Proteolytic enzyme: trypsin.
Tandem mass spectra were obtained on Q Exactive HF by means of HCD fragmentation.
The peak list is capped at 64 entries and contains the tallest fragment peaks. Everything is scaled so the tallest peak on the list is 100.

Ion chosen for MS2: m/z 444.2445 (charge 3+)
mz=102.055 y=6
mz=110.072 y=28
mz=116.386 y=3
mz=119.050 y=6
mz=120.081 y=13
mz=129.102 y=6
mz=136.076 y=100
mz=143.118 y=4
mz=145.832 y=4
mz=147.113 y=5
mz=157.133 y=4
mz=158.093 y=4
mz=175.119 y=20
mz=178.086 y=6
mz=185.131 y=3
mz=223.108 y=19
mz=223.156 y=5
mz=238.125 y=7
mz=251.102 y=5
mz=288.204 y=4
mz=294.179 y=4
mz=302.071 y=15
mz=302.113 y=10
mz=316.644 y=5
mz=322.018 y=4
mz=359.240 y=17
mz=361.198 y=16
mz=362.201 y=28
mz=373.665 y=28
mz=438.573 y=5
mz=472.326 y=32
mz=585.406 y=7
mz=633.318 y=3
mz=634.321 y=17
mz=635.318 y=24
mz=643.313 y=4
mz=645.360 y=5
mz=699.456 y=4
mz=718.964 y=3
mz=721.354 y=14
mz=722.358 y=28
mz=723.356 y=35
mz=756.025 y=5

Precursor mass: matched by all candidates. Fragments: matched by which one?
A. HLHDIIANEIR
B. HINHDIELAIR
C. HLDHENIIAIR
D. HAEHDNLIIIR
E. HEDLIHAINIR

Best fit: C

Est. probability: 0.99
Interpreted peaks: y4+ at 472.33; b6++ at 373.67; H immonium at 110.07; y1+ at 175.12; y3+ at 359.24; y5+ at 585.41; E immonium at 102.06; a2+ at 223.16; b5++ at 316.64; prec-NH3+++ at 438.57; y2+ at 288.20; y1-NH3+ at 158.09; y6+ at 699.46